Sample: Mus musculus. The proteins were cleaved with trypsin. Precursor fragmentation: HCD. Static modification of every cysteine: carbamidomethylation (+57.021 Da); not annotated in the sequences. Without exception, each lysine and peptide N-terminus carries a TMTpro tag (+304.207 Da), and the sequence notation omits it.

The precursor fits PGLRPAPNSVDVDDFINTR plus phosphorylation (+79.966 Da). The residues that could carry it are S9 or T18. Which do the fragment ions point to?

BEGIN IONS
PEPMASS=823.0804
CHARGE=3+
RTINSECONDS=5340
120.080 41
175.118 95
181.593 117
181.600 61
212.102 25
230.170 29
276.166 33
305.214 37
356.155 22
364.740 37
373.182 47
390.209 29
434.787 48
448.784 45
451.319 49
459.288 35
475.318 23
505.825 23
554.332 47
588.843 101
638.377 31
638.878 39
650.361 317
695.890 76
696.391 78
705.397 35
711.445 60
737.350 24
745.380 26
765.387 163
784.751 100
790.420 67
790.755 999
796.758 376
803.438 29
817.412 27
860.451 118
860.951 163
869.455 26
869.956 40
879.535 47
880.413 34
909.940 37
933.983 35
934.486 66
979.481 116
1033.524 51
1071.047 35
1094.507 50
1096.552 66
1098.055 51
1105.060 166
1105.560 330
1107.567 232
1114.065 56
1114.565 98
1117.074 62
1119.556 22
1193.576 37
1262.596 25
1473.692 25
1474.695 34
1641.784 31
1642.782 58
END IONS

S9 accounts for y5 at 650.361, y6 at 765.387 and y8 at 979.481, which T18 cannot do. PGLRPAPNS[Phospho]VDVDDFINTR, with S9 as the site.

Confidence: 99%
Peak identities: 650.361 = y5; 860.951 = b14-H3PO4^2 isotope; 765.387 = y6; 860.451 = b14-H3PO4^2; 979.481 = y8; 588.843 = b9-H3PO4^2; 175.118 = y1; 696.391 = b11-H3PO4^2 isotope; 695.890 = b11-H3PO4^2; 790.420 = parent-H3PO4^3; 934.486 = b15-H3PO4^2 isotope; 711.445 = b4-NH3; 1642.782 = y15-H3PO4 isotope; 1094.507 = y9; 879.535 = b6-NH3; 373.182 = y3-NH3; 554.332 = b8^2; 448.784 = b6^2; 120.080 = imm. F; 638.878 = b10-H3PO4^2 isotope; 364.740 = b4^2; 1193.576 = y10; 305.214 = tag ion; 933.983 = b15-H3PO4^2; 459.288 = b2; 1474.695 = y13-H3PO4 isotope; 880.413 = y7; 276.166 = y2; 638.377 = b10-H3PO4^2; 1641.784 = y15-H3PO4; 390.209 = y3; 1473.692 = y13-H3PO4; 1262.596 = y11-H3PO4; 737.350 = y13-H3PO4^2